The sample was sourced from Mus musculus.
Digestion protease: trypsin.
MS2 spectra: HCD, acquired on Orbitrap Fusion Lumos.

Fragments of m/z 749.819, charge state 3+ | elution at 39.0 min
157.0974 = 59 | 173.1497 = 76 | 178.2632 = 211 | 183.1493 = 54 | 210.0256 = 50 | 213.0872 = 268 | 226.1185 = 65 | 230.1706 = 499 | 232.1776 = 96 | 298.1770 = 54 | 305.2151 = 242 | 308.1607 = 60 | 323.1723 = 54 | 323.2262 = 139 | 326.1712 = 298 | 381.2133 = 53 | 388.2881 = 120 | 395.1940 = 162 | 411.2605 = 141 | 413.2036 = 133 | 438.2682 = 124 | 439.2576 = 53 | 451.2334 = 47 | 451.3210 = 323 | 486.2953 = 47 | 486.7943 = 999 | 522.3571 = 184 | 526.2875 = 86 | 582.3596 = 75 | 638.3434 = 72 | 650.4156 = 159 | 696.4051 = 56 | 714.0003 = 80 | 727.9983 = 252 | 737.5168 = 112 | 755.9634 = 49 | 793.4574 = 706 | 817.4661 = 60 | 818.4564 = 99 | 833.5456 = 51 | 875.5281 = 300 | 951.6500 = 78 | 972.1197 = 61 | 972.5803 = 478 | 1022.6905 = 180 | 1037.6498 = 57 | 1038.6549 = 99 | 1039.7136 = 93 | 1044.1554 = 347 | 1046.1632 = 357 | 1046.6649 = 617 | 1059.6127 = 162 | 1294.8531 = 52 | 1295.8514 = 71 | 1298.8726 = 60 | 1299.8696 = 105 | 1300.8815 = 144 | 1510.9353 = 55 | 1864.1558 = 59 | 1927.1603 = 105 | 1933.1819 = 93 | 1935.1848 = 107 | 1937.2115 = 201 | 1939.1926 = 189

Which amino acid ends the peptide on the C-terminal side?
Lysine (K).

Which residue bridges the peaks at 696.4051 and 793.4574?
With a residue mass of 97.0528, proline (P) matches the gap of 97.0523.

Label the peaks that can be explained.
451.3210: y1; 582.3596: y2; 696.4051: y3; 793.4574: y4; 1510.9353: y8; 755.9634: y8(2+); 737.5168: b1; 951.6500: b3; 1022.6905: b4; 727.9983: b5(2+); 833.5456: b7(2+); 305.2151: intact tag

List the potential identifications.
[TMTpro]-K[TMTpro]TLAK[TMTpro]PNMK[TMTpro] (0.99)

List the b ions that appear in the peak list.
b1, b3, b4, b5 and b7.

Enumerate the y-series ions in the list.
y1, y2, y3, y4 and y8.

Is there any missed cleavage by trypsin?
missed=1; after K1.

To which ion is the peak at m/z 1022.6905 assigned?
m/z 1022.6905 is b4: the first 4 residues (KTLA), charge 1+.